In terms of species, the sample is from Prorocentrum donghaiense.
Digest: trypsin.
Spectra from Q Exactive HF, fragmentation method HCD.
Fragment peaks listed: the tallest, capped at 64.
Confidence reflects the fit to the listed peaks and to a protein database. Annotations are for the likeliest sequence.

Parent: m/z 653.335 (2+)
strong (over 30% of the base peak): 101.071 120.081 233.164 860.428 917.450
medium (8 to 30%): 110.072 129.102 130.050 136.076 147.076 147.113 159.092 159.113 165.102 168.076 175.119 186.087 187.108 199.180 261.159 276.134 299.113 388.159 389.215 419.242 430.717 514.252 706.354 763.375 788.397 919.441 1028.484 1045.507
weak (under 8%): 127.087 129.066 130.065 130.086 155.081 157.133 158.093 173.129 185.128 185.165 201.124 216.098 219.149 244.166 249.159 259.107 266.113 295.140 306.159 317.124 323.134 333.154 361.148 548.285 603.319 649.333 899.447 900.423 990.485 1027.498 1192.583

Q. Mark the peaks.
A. 175.119 y1 +R, 306.159 y2 +M, 419.242 y3 +L, 548.285 y4 +E, 649.333 y5 +T, 706.354 y6 +G, 763.375 y7 +G, 860.428 y8 +P, 430.717 y8++, 917.450 y9 +G, 1045.507 y10 +Q, 1192.583 y11 +F, 261.159 b2 +IF, 389.215 b3 +Q, 158.093 y1-NH3, 899.447 y9-H2O, 900.423 y9-NH3, 1027.498 y10-H2O, 1028.484 y10-NH3, 514.252 y10-H2O++, 233.164 a2, 127.087 GP-CO internal, 155.081 GP internal, 186.087 QG internal, 216.098 GGT internal, 276.134 FQ internal, 333.154 FQG internal, 101.071 imm. Q, 120.081 imm. F

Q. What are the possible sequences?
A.
#1 IFQGPGGTELMR (confidence 0.99)

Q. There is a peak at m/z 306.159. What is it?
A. The ion at m/z 306.159 is y2, corresponding to the last 2 residues (MR), charge 1+.

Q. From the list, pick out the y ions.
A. y1, y2, y3, y4, y5, y6, y7, y8, y9, y10 and y11.

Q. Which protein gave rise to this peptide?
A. NAD-dependent epimerase/dehydratase domain-containing protein (PCOR1329_LOCUS20846, A0ABN9RHW3, Prorocentrum cordatum), residues 290 to 301.

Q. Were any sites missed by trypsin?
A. It has none.